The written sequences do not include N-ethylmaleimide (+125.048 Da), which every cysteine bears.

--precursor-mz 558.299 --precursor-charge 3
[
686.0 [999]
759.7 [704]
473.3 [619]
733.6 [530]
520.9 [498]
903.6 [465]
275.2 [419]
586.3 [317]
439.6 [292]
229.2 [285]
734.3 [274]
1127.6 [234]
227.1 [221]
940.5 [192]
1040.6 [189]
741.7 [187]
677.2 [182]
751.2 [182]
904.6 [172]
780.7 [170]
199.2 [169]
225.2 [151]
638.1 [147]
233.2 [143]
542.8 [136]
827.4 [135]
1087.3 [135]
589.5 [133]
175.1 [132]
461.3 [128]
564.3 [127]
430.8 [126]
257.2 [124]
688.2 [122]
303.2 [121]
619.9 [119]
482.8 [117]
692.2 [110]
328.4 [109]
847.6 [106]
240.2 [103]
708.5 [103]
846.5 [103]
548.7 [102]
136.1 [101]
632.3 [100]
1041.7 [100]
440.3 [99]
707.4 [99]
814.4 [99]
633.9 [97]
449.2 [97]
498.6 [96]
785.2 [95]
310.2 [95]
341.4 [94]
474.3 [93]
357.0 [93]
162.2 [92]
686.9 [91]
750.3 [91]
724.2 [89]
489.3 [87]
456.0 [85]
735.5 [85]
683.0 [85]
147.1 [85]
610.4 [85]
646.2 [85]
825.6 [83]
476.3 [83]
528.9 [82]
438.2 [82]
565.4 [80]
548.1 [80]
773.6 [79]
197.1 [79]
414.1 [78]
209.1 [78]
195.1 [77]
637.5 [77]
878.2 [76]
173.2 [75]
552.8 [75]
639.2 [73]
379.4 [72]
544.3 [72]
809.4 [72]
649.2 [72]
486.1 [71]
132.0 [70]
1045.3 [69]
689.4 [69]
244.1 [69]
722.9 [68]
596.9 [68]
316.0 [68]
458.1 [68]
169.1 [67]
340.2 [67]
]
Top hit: (ac)-LFNESHGIFLGLQR
Assignment confidence: medium
Fragment annotation: 175.1: y_1, 473.3: y_4, 586.3: y_5, 733.6: y_6, 846.5: y_7, 903.6: y_8, 1040.6: y_9, 520.9: y_9(2+), 1127.6: y_10, 564.3: y_10(2+), 759.7: y_13(2+), 827.4: b_7, 940.5: b_8, 544.3: b_9(2+), 809.4: b_7-18, 275.2: a_2, 303.2: y_2 or b_2, 686.0: y_12(2+) or b_12(2+), 474.3: y_4+i, 904.6: y_8+i, 1041.7: y_9+i

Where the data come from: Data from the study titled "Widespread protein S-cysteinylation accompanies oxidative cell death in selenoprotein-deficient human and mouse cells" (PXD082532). The study's record names Homo sapiens and Mus musculus. Recorded for this sample: extract: in-gel tryptic digest. The protein sample was treated with trypsin for digestion. Instrument: Orbitrap Fusion Lumos; fragmentation: HCD. Fragment m/z values are accurate only to about 0.5.